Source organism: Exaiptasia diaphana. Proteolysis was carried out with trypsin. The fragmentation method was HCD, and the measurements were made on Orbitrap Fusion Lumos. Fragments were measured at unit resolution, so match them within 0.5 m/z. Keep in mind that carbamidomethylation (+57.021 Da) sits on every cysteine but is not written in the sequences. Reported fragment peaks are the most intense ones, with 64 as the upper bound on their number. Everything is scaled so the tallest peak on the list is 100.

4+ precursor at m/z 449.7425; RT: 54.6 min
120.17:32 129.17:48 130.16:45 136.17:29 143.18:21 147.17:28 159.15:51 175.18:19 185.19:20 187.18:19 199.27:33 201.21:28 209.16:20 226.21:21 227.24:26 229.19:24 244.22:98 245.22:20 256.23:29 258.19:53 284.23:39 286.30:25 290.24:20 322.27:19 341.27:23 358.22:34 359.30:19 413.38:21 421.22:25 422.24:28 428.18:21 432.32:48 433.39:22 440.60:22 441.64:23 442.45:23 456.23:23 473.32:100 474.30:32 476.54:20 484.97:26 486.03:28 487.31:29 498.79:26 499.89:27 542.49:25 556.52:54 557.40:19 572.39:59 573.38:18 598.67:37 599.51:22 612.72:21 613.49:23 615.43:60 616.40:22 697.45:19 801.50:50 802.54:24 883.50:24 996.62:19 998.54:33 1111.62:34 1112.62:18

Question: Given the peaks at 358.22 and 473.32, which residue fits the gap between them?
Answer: Delta = 115.10; match: aspartate (D) (residue mass 115.03).

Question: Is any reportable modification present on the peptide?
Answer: No modifications to list.

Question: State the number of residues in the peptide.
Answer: 14 amino acid residues.

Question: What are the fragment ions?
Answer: 129.17 (y1-H2O), 147.17 (y1), 159.15 (imm. W), 201.21 (a2), 226.21 (y2-H2O), 229.19 (b2), 244.22 (y2), 341.27 (y3-NH3), 358.22 (y3), 456.23 (y4-NH3), 473.32 (y4), 474.30 (y4 isotope), 556.52 (b8 2+), 572.39 (y5), 573.38 (y5 isotope), 1111.62 (b8), 1112.62 (b8 isotope)

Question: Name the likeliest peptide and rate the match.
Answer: IDWKRPWELVDNPK
Est. probability: 99%